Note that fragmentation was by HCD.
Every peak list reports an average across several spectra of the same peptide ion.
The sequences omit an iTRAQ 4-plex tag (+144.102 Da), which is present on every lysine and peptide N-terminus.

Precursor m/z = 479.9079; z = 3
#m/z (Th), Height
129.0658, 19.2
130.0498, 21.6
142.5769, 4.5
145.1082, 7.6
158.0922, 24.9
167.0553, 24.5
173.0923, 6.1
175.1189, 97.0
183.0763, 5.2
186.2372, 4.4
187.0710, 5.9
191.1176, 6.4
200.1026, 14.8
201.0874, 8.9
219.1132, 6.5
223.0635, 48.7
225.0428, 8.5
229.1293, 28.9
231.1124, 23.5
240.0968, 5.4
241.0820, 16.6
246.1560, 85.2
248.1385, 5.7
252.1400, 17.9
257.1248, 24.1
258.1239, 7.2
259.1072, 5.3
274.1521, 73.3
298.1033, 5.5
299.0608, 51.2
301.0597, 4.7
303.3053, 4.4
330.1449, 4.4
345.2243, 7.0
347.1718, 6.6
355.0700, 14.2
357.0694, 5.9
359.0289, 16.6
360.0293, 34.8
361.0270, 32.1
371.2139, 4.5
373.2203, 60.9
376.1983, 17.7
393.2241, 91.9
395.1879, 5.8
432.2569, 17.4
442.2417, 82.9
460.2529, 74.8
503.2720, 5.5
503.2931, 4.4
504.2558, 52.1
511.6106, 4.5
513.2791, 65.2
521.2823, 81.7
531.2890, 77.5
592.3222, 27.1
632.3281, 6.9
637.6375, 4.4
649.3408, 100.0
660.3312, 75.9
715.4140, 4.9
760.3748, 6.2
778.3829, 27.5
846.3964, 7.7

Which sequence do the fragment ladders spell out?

Converting the precursor at m/z 479.9079 (3+) to neutral mass gives 1436.702 Da.

y ladder from the C-terminus, baseline water + proton = 19.018:
y1 175.1189: +156.1011 = R
y2 246.1560: +71.0371 = A
y3 393.2241: +147.0681 = F
y4 521.2823: +128.0582 = Q
y5 592.3222: +71.0399 = A
y6 649.3408: +57.0186 = G
y7 778.3829: +129.0421 = E
Mass difference, last y ion to MH+: 659.33 = an unread stretch

b ladder, starting at 1.007 for a proton, read from the N-terminus:
b1 274.1521: +273.1448 = E with the terminal +144.10
b2 373.2203: +99.0682 = V
b3 460.2529: +87.0326 = S
b4 531.2890: +71.0361 = A
b5 660.3312: +129.0422 = E
b? 846.3964: +186.0652 = tentatively W, or A + D, or E + G, order unknown

The peptide EVSAEEGAQFAR is the match, with a theoretical mass of 1436.702 Da.

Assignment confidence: very strong, 99%
Marked peaks:
int GA: 129.07
whole tag: 145.11
y1-NH3: 158.09
int AE-CO: 173.09
y1: 175.12
int AE-H2O: 183.08
int EG: 187.07
int FA-CO: 191.12
int AQ: 200.10
int AE: 201.09
int FA: 219.11
y2-NH3: 229.13
y2: 246.16
int GAQ: 257.12
int GAQ iso1: 258.12
b1: 274.15
a2: 345.22
int AQF: 347.17
b2: 373.22
y3-NH3: 376.20
y3: 393.22
a3: 432.26
b3-H2O: 442.24
b3: 460.25
y4-H2O: 503.27
a4: 503.29
y4-NH3: 504.26
b4-H2O: 513.28
y4: 521.28
b4: 531.29
y5: 592.32
a5: 632.33
y6: 649.34
b5: 660.33
y7-H2O: 760.37
y7: 778.38
b7: 846.40